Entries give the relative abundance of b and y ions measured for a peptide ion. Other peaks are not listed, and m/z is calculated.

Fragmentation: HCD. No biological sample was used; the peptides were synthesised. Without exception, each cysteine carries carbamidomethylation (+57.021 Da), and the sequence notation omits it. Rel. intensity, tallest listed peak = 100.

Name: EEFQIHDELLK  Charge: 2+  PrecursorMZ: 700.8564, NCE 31
147.113 58 y1
259.092 49 b2
260.197 40 y2
373.281 10 y3
377.708 6 y6++
406.161 11 b3
434.250 4 y7++
498.280 6 y8++
502.324 24 y4
534.219 15 b4
571.814 39 y9++
617.350 37 y5
636.335 7 y10++
647.304 6 b5
754.409 100 y6
784.362 5 b6
867.493 52 y7
899.389 10 b7
995.552 12 y8
1028.432 9 b8
1141.516 13 b9
1142.620 24 y9
1254.600 6 b10

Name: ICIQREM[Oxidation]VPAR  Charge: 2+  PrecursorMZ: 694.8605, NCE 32
175.119 100 y1
246.156 4 y2
274.122 70 b2
343.209 59 y3
387.206 12 b3
442.277 19 y4
474.225 4 b7++
523.760 4 b8++
558.303 8 y9++
589.313 17 y5
638.318 4 y10++
671.366 13 b5
718.355 14 y6
800.408 22 b6
947.444 10 b7
1046.512 26 b8
1214.602 17 b10

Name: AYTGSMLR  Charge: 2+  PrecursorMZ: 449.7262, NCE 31
175.119 11 y1
235.108 15 b2
253.641 1 y4++
288.203 3 y2
332.676 1 y6++
336.155 2 b3
419.243 4 y3
506.276 13 y4
563.297 41 y5
664.345 100 y6
827.408 4 y7

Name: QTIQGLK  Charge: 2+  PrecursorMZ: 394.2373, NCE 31
147.113 100 y1
260.197 15 y2
279.684 9 y5++
317.218 75 y3
445.277 35 y4
558.361 50 y5
659.409 13 y6

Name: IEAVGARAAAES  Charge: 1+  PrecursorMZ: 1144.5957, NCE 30
243.134 4 b2
314.171 19 b3
413.239 8 b4
541.298 7 b6
604.305 5 y6
675.342 4 y7
697.399 30 b7
732.363 4 y8
768.436 10 b8
831.432 6 y9
839.473 4 b9
902.469 100 y10
910.510 8 b10
1039.553 77 b11

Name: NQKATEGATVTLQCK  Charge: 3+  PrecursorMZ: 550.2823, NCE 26
147.113 3 y1
243.109 8 b2
307.143 14 y2
325.171 7 y5++
374.705 10 y6++
400.698 9 b8++
425.229 4 y7++
435.202 17 y3
451.222 16 b9++
548.286 33 y4
551.280 3 b11++
649.334 100 y5
672.331 3 b6
703.869 7 y13++
729.353 7 b7
748.402 27 y6
800.390 17 b8
849.450 17 y7
901.437 12 b9
1000.506 3 b10

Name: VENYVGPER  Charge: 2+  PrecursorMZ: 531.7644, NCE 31
175.119 49 y1
229.118 47 b2
343.161 25 b3
401.214 37 y3
458.236 100 y4
506.225 9 b4
557.304 72 y5
605.293 6 b5
720.367 25 y6
834.410 84 y7
963.453 15 y8